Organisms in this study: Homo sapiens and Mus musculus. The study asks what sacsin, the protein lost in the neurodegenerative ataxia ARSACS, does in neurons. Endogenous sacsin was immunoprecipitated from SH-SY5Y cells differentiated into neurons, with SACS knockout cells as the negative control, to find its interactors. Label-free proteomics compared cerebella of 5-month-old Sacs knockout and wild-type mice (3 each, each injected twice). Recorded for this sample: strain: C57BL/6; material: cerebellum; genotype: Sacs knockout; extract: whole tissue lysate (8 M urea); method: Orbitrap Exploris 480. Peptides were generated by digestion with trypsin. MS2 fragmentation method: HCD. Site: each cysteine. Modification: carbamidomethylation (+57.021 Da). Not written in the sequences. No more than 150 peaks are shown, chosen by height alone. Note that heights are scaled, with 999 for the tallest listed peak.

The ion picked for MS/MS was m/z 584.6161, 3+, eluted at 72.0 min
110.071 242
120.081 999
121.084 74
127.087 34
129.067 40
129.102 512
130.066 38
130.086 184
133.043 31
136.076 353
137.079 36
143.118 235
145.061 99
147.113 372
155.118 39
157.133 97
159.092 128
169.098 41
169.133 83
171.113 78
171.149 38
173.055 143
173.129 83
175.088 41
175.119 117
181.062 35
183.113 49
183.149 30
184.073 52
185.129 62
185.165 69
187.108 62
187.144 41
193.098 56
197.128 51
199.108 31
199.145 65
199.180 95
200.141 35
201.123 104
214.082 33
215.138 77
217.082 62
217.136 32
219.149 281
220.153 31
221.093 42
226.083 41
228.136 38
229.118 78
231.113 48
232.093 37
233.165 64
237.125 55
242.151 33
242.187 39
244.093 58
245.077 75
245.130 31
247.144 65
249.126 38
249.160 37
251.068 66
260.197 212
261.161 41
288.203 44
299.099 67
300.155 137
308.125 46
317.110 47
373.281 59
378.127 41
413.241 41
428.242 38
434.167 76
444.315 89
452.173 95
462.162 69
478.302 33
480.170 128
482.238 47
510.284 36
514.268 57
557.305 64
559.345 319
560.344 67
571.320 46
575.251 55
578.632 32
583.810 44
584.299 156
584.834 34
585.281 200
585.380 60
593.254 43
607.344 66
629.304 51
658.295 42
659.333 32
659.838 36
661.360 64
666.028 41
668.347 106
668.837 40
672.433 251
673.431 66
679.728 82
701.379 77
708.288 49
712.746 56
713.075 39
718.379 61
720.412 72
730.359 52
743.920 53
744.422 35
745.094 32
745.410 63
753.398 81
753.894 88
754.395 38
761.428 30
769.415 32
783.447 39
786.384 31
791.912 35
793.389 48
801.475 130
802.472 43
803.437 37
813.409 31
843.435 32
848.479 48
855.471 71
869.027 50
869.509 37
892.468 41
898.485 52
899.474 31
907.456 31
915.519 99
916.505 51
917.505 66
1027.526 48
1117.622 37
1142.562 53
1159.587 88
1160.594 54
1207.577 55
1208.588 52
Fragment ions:
147.11  y1 +K
260.20  y2 +L
373.28  y3 +L
187.14  y3 2+
444.32  y4 +A
559.35  y5 +D
672.43  y6 +L
801.48  y7 +E
915.52  y8 +N
1159.59  y10 +DE
718.38  y12 2+ +YI
173.06  b2 +DG
317.11  b4 +SG
480.17  b5 +Y
593.25  b6 +I
708.29  b7 +D
129.10  y1-H2O
130.09  y1-NH3
242.19  y2-H2O
783.45  y7-H2O
898.49  y8-NH3
1027.53  y9-NH3
514.27  y9-NH3 2+
1142.56  y10-NH3
299.10  b4-H2O
462.16  b5-H2O
575.25  b6-H2O
145.06  a2
232.09  a3
300.16  internal LDA
308.13  internal SGY
413.24  internal LDAL
136.08  immonium Y
137.08  immonium Y iso1
560.34  y5 iso1
673.43  y6 iso1
802.47  y7 iso1
1160.59  y10 iso1
Leading candidate: DGSGYIDENELDALLK (99%)
Chemical formula: C75H118N18O30; Calculated mass: 1750.8261 Da; Precursor mass error: +0.2 ppm; Share of listed intensity explained: 36%; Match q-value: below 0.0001; From protein: Calretinin (Calb2, Q08331); Location: 210-225; Taxon: Mus musculus